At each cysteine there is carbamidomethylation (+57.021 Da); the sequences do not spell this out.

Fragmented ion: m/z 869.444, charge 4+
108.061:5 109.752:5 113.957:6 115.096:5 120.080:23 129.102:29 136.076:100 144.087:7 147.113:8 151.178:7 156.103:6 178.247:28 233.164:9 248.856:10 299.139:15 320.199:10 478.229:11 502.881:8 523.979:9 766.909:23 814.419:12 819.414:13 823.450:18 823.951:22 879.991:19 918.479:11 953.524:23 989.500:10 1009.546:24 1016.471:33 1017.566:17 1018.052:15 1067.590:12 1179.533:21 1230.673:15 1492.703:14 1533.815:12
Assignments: 120.080 F immonium | 129.102 y1-H2O | 136.076 Y immonium | 147.113 y1 | 478.229 b4 | 766.909 y14^2 | 819.414 y7 | 823.450 y15^2 | 823.951 y15^2+i | 879.991 y16^2 | 918.479 y8 | 953.524 y17^2 | 989.500 y9 | 1016.471 b8 | 1017.566 y18^2 | 1179.533 b9 | 1230.673 y11
Likeliest peptide: AYKDVEFYYYVQFILSSQLKAVHEYATAK (prob. 0.90)
Modifications: none | Formula: C166H240N36O46 | Calculated mass: 3473.7547 Da | Order taken from the database: A1-D4, V5-Y8, Y10-V11, S16-Q18, L19-K20, H23-A28

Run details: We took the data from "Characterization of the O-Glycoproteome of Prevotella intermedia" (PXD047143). Biological source: Prevotella intermedia ATCC 25611 = DSM 20706. Experimental condition: strain: ATCC 25611. The proteins were cleaved with trypsin. Source instrument: Orbitrap Fusion Lumos.